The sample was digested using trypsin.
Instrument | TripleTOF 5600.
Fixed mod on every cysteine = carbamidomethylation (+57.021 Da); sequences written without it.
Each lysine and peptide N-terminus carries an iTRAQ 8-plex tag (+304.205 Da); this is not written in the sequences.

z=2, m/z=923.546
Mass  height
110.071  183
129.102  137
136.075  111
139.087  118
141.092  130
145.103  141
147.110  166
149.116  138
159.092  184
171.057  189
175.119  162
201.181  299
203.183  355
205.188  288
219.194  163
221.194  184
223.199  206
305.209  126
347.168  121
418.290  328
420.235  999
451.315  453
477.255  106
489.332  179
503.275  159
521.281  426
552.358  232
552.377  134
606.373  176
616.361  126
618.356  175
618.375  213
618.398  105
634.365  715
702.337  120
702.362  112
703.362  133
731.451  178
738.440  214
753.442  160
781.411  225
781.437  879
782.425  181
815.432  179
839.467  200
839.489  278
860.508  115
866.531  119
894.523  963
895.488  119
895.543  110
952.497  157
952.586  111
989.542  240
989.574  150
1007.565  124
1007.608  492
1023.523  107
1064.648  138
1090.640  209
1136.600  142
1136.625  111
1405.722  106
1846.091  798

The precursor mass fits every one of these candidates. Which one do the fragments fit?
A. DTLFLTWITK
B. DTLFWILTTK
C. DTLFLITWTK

Candidate C.

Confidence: firm, 99%
Labelled peaks:
Imm-W	159.092
intact tag	305.209
b1	420.235
y1	451.315
b2-H2O	503.275
b2	521.281
y2	552.358
a3	606.373
b3-H2O	616.361
b3	634.365
y3	738.440
a4	753.442
b4	781.437
y4	839.489
b5	894.523
y5	952.586
b6-H2O	989.574
b6	1007.608
b7-H2O	1090.640
precursor	1846.091